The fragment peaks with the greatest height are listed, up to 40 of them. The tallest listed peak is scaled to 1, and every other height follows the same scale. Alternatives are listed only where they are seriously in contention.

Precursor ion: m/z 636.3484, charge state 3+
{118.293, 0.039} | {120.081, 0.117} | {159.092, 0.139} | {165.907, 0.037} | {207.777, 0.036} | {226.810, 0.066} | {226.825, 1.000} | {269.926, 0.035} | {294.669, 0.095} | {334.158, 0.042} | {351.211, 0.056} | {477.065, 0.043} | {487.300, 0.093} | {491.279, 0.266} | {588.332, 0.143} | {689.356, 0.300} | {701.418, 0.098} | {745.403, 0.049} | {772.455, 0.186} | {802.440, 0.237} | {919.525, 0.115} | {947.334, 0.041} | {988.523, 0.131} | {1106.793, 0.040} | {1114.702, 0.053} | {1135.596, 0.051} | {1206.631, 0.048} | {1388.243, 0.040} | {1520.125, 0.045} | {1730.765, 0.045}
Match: (+304.21)-ADPLAFWLSDQLAR
Probability: 99%
Calculated monoisotopic mass: 1906.0273 Da | Mass error: -2.1 ppm | Bond coverage: 8 of 13 | Neutral mass: 1906.023 Da | Stretches of unproven order: A1-D2, S9-D10, Q11-R14
Peak annotations: imm. F at 120.081; imm. W at 159.092; internal FW at 334.158; y4 at 487.300; b2 at 491.279; b3 at 588.332; y6 at 689.356; b4 at 701.418; b5 at 772.455; y7 at 802.440; b6 at 919.525; y8 at 988.523; y9 at 1135.596; y10 at 1206.631

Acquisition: The enzyme used for digestion was trypsin. Run on Orbitrap Fusion Lumos.